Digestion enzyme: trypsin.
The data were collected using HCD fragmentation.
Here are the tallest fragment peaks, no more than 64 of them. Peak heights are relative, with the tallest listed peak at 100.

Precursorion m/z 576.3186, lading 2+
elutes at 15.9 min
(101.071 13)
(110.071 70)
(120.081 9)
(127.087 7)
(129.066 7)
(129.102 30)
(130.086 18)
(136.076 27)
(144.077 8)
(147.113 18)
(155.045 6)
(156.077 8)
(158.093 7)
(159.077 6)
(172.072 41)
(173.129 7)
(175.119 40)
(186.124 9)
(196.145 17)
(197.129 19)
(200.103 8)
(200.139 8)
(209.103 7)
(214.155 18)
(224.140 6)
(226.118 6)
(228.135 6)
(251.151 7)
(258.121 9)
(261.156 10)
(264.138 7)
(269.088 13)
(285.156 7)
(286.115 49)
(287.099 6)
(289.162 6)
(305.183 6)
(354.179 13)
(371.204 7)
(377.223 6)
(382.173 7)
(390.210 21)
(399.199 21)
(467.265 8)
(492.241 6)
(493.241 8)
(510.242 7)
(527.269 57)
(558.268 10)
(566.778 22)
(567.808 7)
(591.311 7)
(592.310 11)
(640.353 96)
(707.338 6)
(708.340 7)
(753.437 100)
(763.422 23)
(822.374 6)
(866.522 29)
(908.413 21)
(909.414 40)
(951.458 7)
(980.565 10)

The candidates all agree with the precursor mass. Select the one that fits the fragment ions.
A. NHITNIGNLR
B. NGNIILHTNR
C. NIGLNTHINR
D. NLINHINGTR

NGNIILHTNR, choice B. Matches (b and y ions) = 1 for A, 12 for B, 5 for C and 3 for D.

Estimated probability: 99%
Fragment annotation: 110.071 = H immonium; 144.077 = a2; 155.045 = b2-17; 158.093 = y1-17; 172.072 = b2; 175.119 = y1; 200.139 = int NI-28; 228.135 = int NI; 251.151 = int LH; 258.121 = a3; 269.088 = b3-17; 285.156 = int GNI; 286.115 = b3; 289.162 = y2; 371.204 = a4; 377.223 = y6^2+; 382.173 = b4-17; 390.210 = y3; 399.199 = b4; 510.242 = y4-17; 527.269 = y4; 567.808 = p-17^2+; 640.353 = y5; 753.437 = y6; 866.522 = y7; 980.565 = y8